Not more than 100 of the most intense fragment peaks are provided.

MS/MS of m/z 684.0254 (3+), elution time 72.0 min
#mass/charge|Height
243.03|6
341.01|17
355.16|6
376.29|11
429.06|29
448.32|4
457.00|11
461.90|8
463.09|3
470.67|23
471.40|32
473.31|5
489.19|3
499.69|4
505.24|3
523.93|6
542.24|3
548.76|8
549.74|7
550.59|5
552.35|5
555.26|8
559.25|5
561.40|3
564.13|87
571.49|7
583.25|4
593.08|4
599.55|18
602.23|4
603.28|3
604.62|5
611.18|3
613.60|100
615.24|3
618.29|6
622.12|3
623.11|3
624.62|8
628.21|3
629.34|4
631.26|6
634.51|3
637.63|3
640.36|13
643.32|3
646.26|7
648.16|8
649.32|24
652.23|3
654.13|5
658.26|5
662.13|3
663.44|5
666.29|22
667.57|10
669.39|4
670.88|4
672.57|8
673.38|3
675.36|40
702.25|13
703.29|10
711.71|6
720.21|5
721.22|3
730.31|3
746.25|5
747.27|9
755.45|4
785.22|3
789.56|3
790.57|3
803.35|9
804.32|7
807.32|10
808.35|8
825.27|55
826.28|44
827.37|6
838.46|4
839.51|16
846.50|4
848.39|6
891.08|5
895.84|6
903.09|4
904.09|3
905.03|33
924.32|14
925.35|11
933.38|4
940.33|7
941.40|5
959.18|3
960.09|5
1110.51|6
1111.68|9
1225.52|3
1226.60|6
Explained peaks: y2 243.03, b6²⁺ 470.67, y4 542.24, b7²⁺ 564.13, y5-H2O 611.18, b8²⁺ 613.60, y10²⁺ 624.62, b14³⁺ 649.32, b4 702.25, b5 803.35, y7-H2O 807.32, y7 825.27, y8 924.32, b6 940.33, b6+i 941.40, y9 1110.51, b8 1225.52
Rank 1: [TMT6plex]-LETETHWVPVSWLHS
Probability correct: 99%
Mods: a TMT 6/10/11-plex tag on the N-terminus; Molecular formula: C93[13C]4H141N22[15N]O26; Theoretical neutral mass: 2049.0523 Da; Precursor error: +1.0 ppm; Intensity explained: 37%; Bond coverage: 8 of 14; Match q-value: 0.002; Taxon: Homo sapiens; Neutral mass: 2049.054 Da; Order not shown by the fragments: L1-E4, P9-S11, W12-L13

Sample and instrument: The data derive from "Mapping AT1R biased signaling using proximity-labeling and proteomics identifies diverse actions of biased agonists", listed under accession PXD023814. Material from Homo sapiens was analysed. Digestion protease: trypsin. Peptides were fragmented with CID. Expect fragment mass errors of up to 0.5 m/z.